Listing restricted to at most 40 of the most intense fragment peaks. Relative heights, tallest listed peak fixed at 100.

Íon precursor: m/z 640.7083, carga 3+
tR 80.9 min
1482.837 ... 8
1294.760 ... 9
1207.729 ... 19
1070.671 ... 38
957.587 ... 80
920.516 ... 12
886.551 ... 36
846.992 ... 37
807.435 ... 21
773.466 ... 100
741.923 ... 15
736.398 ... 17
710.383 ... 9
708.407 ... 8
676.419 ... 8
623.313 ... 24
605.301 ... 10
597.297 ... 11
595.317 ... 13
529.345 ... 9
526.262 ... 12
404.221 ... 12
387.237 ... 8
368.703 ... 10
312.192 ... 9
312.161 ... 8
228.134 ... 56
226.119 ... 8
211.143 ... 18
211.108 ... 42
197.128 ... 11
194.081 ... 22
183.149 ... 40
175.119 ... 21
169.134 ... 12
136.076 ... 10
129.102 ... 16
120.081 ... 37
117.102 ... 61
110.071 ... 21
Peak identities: 773.466 y6 | 957.587 y8 | 228.134 b2 | 211.108 b2-NH3 | 183.149 internal-PI-CO | 1070.671 y9 | 120.081 imm. F | 846.992 y15(2+) | 886.551 y7 | 623.313 internal-PITSSH | 110.071 imm. H | 175.119 y1 | 1207.729 y10 | 211.143 internal-PI | 741.923 y13(2+) | 529.345 y4 | 312.192 internal-PIT | 1294.760 y11 | 226.119 internal-QP | 387.237 y6(2+) | 676.419 y5 | 1482.837 y13
Plausible peptides:
1. VQPITSSHLALPFQIIR [near certain]
Modifications: none; Formula: C89H146N24O23; Calculated mass: 1919.0993 Da; From protein: Tudor domain-containing protein 1 (TDRD1, Q9BXT4); Protein positions: 1038-1054; Precursor neutral mass: 1919.103 Da

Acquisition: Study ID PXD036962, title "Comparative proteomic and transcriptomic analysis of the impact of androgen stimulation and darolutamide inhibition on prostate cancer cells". This one is from Homo sapiens. Conditions of this sample: strain: VCaP; material: prostate cancer cell line. The digesting enzyme was trypsin. Note that the data were acquired on Q Exactive Plus with HCD fragmentation.